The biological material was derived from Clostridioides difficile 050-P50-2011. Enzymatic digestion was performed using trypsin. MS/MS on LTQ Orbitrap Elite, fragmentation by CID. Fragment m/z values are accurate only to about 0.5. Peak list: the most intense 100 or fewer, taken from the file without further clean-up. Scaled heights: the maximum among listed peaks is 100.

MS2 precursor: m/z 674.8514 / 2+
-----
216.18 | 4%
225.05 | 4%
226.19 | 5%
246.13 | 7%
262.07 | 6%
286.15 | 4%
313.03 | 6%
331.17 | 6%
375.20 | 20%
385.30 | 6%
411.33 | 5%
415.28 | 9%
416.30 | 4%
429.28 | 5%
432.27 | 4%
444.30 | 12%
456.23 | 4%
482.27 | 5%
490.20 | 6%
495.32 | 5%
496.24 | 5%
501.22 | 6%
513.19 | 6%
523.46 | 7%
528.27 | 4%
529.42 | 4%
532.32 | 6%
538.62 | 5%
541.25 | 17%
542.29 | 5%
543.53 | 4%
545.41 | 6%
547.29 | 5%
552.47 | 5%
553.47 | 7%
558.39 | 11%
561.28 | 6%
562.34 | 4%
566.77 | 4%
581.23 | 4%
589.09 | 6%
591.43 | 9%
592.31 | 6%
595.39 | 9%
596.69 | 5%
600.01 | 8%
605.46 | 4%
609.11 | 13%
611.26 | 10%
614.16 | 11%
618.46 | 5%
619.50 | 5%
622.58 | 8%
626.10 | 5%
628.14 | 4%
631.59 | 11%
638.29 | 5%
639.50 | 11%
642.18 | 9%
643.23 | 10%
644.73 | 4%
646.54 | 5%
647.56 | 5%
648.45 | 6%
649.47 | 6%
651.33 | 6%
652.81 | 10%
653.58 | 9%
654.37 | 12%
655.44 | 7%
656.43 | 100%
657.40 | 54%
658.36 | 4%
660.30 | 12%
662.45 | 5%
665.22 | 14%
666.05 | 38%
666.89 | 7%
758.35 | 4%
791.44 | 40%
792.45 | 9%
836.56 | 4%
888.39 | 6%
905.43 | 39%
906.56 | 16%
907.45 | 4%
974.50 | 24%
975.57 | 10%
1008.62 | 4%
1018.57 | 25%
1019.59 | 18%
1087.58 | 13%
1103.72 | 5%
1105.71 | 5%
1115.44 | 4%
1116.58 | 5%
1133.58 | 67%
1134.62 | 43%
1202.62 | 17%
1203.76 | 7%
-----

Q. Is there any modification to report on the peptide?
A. No modification to report.

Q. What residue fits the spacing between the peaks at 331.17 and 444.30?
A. It works out to 113.13, which fits leucine or isoleucine (L/I) (residue mass 113.08).

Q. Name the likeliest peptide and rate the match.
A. SKDLNLSTDLDK
Confidence in the match: 99%

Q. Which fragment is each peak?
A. 262.07 -> y2, 375.20 -> y3, 490.20 -> y4, 591.43 -> y5, 791.44 -> y7, 905.43 -> y8, 1018.57 -> y9, 1133.58 -> y10, 631.59 -> y11(2+), 216.18 -> b2, 331.17 -> b3, 444.30 -> b4, 558.39 -> b5, 758.35 -> b7, 974.50 -> b9, 1087.58 -> b10, 1202.62 -> b11, 660.30 -> y6-H2O, 1116.58 -> y10-NH3, 622.58 -> y11-H2O(2+), 541.25 -> b5-NH3, 654.37 -> b6-NH3, 666.05 -> precursor-H2O(2+), 542.29 -> b5-NH3 M+1, 655.44 -> b6-NH3 M+1, 792.45 -> y7 M+1, 906.56 -> y8 M+1, 975.57 -> b9 M+1, 1019.59 -> y9 M+1, 1134.62 -> y10 M+1, 1203.76 -> b11 M+1

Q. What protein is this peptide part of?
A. Hydrolase (SAMEA1402366_00732, A0AB74R0J5), residues 80 to 91; the same sequence is also encoded elsewhere (other genes: 4).

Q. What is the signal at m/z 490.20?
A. What appears at m/z 490.20 is y4, namely the last 4 residues (DLDK), charge 1+.

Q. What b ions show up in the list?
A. b2, b3, b4, b5, b7, b9, b10 and b11.